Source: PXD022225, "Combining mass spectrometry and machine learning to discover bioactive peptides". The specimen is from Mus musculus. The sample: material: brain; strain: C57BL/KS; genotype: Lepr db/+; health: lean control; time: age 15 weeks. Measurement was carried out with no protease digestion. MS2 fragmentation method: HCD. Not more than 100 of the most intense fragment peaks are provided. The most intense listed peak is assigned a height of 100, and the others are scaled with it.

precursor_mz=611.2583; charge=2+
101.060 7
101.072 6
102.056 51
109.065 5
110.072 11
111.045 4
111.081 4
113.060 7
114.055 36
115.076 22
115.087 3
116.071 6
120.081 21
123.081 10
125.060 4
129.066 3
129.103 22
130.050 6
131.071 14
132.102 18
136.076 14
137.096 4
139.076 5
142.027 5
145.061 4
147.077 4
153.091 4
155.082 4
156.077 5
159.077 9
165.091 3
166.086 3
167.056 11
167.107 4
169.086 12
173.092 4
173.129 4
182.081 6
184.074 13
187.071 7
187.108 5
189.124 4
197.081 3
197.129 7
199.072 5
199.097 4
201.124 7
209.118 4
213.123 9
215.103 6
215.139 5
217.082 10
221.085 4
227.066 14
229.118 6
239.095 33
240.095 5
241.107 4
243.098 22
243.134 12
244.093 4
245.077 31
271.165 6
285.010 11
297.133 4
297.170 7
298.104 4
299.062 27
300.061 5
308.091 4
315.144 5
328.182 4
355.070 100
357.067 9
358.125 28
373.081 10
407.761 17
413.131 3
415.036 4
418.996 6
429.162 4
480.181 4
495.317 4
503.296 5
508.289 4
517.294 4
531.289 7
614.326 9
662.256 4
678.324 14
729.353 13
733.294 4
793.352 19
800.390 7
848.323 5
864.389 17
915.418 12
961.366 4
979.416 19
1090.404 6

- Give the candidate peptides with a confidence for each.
  [+42.0106]-AEDADM[+15.9949]RNEL
Est. probability: 0.99
Could also be: nothing close

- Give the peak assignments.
  102.056	immonium E
114.055	b1+
132.102	y1+
215.103	a2+
243.098	b2+
243.134	y2-H2O+
358.125	b3+
429.162	b4+
531.289	y4+
614.326	y5-CH4SO+
678.324	y5+
729.353	y6-CH4SO+
793.352	y6+
800.390	y7-CH4SO+
864.389	y7+
915.418	y8-CH4SO+
961.366	b8+
979.416	y8+
1090.404	b9+

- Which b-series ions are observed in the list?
  b1, b2, b3, b4, b8 and b9.

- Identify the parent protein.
  Synaptosomal-associated protein 25 (Snap25, P60879), residues 2 to 11.

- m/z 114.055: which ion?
  The ion b1+ gives the peak at m/z 114.055; it corresponds to the first residue (A), charge 1+.

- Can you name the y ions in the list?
  y1, y4, y5, y6, y7 and y8.